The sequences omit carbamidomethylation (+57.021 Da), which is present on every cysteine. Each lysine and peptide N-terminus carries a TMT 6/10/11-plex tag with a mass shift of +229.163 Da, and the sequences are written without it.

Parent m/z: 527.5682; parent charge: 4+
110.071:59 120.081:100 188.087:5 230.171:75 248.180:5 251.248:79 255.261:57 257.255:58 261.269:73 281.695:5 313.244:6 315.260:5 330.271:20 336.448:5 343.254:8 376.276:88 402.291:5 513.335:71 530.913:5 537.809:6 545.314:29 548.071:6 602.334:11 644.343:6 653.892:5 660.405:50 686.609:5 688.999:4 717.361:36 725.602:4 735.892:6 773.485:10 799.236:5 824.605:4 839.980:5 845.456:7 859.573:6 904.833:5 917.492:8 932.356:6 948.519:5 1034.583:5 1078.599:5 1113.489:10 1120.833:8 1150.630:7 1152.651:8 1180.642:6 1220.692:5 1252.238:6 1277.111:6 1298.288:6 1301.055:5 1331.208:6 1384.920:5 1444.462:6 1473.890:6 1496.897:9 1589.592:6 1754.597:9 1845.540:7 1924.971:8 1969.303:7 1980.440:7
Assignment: ISDGDKLFLFHK 0.99
Formula: C91[13C]12H162N19[15N]3O24
Calculated mass: 2106.2446 Da
Intensity explained: 50%
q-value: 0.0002
From protein: Ubiquitin-like domain-containing protein (MGAL_10B067588, A0A8B6BF37)
Protein positions: 61-72
Neutral mass: 2106.244 Da
Residues the ladder does not order: S2-D3, L7-F8
Labelled peaks: 120.081 = F immonium, 376.276 = y1, 230.171 = cleaved tag, 513.335 = y2, 110.071 = H immonium, 660.405 = y3, 717.361 = b5, 545.314 = b3, 602.334 = b4, 773.485 = y4, 343.254 = b1, 537.809 = b6++, 315.260 = a1, 402.291 = a2

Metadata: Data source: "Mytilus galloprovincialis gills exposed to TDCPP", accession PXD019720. Sample origin: Mytilus galloprovincialis. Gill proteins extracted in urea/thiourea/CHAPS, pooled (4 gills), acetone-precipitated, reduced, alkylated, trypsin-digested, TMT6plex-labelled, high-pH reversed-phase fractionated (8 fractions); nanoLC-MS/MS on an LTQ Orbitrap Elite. Sample conditions: run type: fraction series; material: gills; mixed conditions: control, solvent control (acetone) and TDCPP 10 µg/L at 7 and 28 days; extract: high pH reversed-phase peptide fraction; fraction: fraction 7. The peptides result from digestion with trypsin. The experiment used LTQ Orbitrap Elite as its mass spectrometer.